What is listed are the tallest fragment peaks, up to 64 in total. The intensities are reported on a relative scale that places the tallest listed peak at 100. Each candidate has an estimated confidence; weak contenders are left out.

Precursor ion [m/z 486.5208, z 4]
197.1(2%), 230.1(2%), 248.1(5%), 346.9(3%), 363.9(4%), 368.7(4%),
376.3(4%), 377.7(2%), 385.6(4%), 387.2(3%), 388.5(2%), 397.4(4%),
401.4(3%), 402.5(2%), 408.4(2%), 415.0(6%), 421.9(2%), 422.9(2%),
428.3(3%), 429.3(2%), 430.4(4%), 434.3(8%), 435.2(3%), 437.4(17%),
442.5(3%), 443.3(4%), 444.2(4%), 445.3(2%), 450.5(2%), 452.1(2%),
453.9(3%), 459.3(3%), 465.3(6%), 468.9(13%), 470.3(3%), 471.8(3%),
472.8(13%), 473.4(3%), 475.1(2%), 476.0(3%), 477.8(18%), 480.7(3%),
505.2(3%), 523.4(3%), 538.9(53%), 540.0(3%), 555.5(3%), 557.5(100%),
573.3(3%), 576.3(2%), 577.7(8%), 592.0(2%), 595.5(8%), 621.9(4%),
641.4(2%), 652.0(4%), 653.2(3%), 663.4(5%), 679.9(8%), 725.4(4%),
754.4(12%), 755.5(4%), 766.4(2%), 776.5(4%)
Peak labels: y1 376.3 | y10^3 468.9 | y2 523.4 | y7^2 538.9 | b3 641.4 | b4 754.4 | b4 isotope 755.5
Candidate peptides:
  (+229.16)-FYTLIPHDFGM(+15.99)K(+229.16) (confidence 99%)
Calculated mass: 1942.0428 Da | Precursor mass error: +5.8 ppm | Explained intensity: 21% | Bonds covered: 6 of 11 | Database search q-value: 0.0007 | From protein: Poly [ADP-ribose] polymerase 1 (PARP1, P09874) | Residues whose order the peaks leave open: F1-Y2, P6-G10

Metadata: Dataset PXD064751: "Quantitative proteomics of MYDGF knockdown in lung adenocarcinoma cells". Species sampled: Homo sapiens. Protein in TEABC, TCEP reduction, MMTS alkylation, trypsin digestion, TMT 6-plex labelling and pooling; SCX fractionation then nano reversed-phase C18 LC-MS/MS on an Orbitrap Fusion Lumos. Digested with trypsin. The mass spectrometer used was Orbitrap Fusion Lumos, with CID as the fragmentation method. Fragment tolerance: 0.5 m/z.